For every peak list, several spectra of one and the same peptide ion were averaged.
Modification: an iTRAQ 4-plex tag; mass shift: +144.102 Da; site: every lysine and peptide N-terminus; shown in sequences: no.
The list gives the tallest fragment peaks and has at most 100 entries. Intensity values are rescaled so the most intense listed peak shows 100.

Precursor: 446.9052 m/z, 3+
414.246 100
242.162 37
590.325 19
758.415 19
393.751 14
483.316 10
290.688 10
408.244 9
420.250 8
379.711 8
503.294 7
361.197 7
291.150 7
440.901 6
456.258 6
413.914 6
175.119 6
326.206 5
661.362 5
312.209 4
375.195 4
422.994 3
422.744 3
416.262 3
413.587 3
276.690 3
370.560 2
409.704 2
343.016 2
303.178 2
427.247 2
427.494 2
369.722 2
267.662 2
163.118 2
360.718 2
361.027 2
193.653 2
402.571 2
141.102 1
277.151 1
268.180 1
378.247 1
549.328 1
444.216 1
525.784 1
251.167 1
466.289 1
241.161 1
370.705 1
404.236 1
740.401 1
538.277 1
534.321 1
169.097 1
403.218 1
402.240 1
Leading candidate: RIS[+79.9663]PASSLQR
Match probability: 0.99
Close rivals: none
Mods: phosphorylation on S3
Calculated mass: 1337.6938 Da
Intensity explained: 71%
Bond coverage: 7 of 9
Source protein: SH3 and PX domain-containing protein 2A (Sh3pxd2a, O89032)
Taxon: Mus musculus
Order not fixed by the main ion series: R1-S3
Annotation: internal PA-CO at 141.10, internal PA at 169.10, y1 at 175.12, b3-H3PO4 2+ at 242.16, b4-H3PO4 2+ at 290.69, b3 2+ at 291.15, y2 at 303.18, b5-H3PO4 2+ at 326.21, b6-H3PO4 2+ at 369.72, y7-H2O 2+ at 370.71, b5 2+ at 375.20, y7 2+ at 379.71, b6-H2O 2+ at 409.70, parent-H3PO4 3+ at 414.25, y3 at 416.26, parent-H2O 3+ at 440.90, b3-H3PO4 at 483.32, y4 at 503.29, y5 at 590.33, y6 at 661.36, y7-H2O at 740.40, y7 at 758.42

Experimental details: Biological source: Mus musculus. The method of fragmentation was HCD.